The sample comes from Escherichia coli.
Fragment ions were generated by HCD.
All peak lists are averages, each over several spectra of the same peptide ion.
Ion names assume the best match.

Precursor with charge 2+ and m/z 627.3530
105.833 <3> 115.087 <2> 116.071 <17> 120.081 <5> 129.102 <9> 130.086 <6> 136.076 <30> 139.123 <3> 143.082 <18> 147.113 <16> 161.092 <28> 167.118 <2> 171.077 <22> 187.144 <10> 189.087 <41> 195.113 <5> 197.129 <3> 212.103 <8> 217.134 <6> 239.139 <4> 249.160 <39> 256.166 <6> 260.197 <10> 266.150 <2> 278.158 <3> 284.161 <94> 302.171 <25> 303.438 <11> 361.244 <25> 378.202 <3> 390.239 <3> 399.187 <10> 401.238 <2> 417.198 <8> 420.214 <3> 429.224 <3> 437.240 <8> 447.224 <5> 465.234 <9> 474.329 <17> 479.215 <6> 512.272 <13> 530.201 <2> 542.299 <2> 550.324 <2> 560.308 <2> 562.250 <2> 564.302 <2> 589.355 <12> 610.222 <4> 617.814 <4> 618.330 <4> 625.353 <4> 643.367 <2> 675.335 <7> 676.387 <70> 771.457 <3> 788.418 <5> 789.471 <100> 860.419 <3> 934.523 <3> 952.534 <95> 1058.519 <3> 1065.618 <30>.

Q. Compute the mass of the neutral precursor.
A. The calculation (m/z − 1.00728) × 2 returns 1252.691 Da.

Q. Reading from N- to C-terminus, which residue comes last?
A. It is lysine (K).

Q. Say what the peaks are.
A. y1 +K (147.11), y2 +I (260.20), y3 +T (361.24), y4 +I (474.33), y5 +D (589.36), y6 +S (676.39), y7 +L (789.47), y8 +Y (952.53), y9 +L (1065.62), b2 +ST (189.09), b3 +L (302.17), b4 +Y (465.23), y1-H2O (129.10), y1-NH3 (130.09), y7-H2O (771.46), y8-H2O (934.52), b2-H2O (171.08), b3-H2O (284.16), b4-H2O (447.22), b5-H2O (560.31), a2 (161.09), a4 (437.24), internal TLY (378.20), internal LYL (390.24), internal SDIT (417.20), internal YLSD (479.22), imm Y (136.08)

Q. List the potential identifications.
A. STLYLSDITIK
Certainty: confident

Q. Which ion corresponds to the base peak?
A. m/z 789.471 is y7: the last 7 residues (LSDITIK), charge 1+.

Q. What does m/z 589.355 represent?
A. Peak m/z 589.355 -> y5: the last 5 residues (DITIK), charge 1+.